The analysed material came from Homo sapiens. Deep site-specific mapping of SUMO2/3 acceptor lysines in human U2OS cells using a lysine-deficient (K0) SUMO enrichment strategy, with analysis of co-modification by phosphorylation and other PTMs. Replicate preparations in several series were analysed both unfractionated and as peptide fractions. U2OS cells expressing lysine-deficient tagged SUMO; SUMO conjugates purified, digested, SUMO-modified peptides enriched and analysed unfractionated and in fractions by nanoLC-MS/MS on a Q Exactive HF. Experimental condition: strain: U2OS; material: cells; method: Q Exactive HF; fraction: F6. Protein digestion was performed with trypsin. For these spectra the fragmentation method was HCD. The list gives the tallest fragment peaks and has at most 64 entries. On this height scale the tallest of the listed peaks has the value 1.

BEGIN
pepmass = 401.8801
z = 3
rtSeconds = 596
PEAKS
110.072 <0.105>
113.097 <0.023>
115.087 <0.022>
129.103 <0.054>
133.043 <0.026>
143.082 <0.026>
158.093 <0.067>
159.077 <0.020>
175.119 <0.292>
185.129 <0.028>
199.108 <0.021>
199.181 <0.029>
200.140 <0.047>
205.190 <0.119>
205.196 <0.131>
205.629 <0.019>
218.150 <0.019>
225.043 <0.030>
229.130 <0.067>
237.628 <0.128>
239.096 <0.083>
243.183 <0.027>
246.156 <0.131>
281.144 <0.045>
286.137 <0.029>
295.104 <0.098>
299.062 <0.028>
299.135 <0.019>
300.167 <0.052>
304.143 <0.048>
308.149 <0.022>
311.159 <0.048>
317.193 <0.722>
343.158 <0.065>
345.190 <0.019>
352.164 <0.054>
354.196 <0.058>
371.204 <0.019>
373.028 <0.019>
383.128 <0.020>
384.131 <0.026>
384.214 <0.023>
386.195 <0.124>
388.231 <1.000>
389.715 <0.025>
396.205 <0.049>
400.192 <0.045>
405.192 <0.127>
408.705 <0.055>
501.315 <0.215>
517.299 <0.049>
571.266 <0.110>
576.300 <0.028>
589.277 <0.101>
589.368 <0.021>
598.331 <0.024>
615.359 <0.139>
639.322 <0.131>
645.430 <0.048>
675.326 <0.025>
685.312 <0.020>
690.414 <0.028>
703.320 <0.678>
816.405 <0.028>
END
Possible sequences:
1. M[Oxidation]RTPSNLAAAR 99%
PTMs: oxidation on M1; Chemical formula: C48H86N18O16S; Calculated monoisotopic mass: 1202.6190 Da; Precursor mass error: -0.4 ppm; Explained intensity: 73%; Protein's organism: Homo sapiens; Observed mass: 1202.618 Da; Order taken from the database: M1-R2, P4-S5
Marked peaks:
* 388.231 = y4
* 317.193 = y3
* 703.320 = b6
* 175.119 = y1
* 501.315 = y5
* 615.359 = y6
* 639.322 = b6-CH4SO
* 246.156 = y2
* 405.192 = b3
* 571.266 = b5-H2O
* 589.277 = b5
* 158.093 = y1-NH3
* 229.130 = y2-NH3
* 343.158 = b6-H2O 2+
* 408.705 = b7 2+
* 352.164 = b6 2+
* 300.167 = y3-NH3
* 396.205 = p-NH3 3+
* 304.143 = b2
* 400.192 = b7-NH3 2+
* 286.137 = b2-H2O
* 185.129 = LA internal
* 816.405 = b7
* 143.082 = AA internal
* 675.326 = a6
* 598.331 = y6-NH3
* 115.087 = AA-CO internal
* 199.108 = TP internal
* 685.312 = b6-H2O
* 371.204 = y4-NH3
* 299.135 = PSN internal